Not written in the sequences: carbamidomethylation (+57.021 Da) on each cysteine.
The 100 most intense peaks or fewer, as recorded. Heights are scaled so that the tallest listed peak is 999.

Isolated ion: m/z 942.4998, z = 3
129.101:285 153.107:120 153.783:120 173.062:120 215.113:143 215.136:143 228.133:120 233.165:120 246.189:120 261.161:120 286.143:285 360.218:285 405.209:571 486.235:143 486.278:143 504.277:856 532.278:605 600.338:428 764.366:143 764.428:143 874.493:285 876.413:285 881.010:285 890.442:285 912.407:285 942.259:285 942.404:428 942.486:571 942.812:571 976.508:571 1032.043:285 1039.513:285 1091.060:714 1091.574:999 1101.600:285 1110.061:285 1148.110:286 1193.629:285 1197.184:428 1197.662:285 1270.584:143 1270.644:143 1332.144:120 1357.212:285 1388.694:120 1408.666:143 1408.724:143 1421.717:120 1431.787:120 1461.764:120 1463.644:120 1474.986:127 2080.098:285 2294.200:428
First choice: IGDFVLTQPMVLGHESAGVVTAVGSNVK
Match probability: 90%
Other contenders: -
Molecular formula: C125H205N33O39S; Explained intensity: 32%; Backbone bonds with an ion: 7 of 27; Measured neutral mass: 2824.478 Da; Order taken from the database: I1-D3, F4-V5, Q8-V19, V20-V23, G24-S25, N26-K28
Annotated peaks: 129.101 -> y(1)-H2O, 228.133 -> internal AGV, 286.143 -> b(3), 360.218 -> y(3), 504.277 -> y(5), 532.278 -> b(5), 874.493 -> y(9), 976.508 -> b(19)^2, 1032.043 -> y(21)-NH3^2, 1091.060 -> y(22)^2, 2080.098 -> y(21), 2294.200 -> y(23)

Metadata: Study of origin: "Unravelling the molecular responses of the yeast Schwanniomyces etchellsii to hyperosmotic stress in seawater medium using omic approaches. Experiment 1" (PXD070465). Sample conditions: organism: Schwanniomyces etchellsii; strain: CECT 11406; material: yeast cells. The sample was digested using trypsin. Source instrument: TripleTOF 6600+.